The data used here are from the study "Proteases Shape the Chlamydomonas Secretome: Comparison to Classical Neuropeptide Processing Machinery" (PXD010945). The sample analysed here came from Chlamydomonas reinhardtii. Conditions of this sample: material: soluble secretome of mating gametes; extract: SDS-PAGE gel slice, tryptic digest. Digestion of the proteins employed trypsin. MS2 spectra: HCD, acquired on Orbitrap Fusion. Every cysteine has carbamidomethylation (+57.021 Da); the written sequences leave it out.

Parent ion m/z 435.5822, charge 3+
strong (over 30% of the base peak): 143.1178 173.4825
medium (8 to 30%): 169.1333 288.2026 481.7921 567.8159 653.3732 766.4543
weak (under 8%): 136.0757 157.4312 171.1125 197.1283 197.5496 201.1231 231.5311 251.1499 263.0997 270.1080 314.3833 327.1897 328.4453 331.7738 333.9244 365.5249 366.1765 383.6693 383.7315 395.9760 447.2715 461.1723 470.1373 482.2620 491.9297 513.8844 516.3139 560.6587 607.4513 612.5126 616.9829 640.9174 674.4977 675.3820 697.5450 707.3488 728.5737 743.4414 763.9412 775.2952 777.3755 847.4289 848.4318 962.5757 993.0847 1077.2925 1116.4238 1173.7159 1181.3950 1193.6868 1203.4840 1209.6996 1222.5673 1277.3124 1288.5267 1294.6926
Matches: {"AVGDPVLHIDLR": "secure"}
PTMs: none | Mass error: -0.0 ppm | Share of listed intensity explained: 37% | Bond coverage: 6 of 11 | Taxon: Chlamydomonas reinhardtii | Precursor neutral mass: 1303.725 Da | Stretches of unproven order: A1-V2, G3-D4, P5-V6, I9-D10, L11-R12
Peak annotations:
mz,ion
143.1178,a2
171.1125,b2
270.1080,internal-GDP
288.2026,y2
327.1897,y5^2
366.1765,internal-HID
383.7315,y6^2
447.2715,internal-PVLH
481.7921,y8^2
516.3139,y4
567.8159,y10^2
653.3732,y5
675.3820,internal-PVLHID
766.4543,y6
962.5757,y8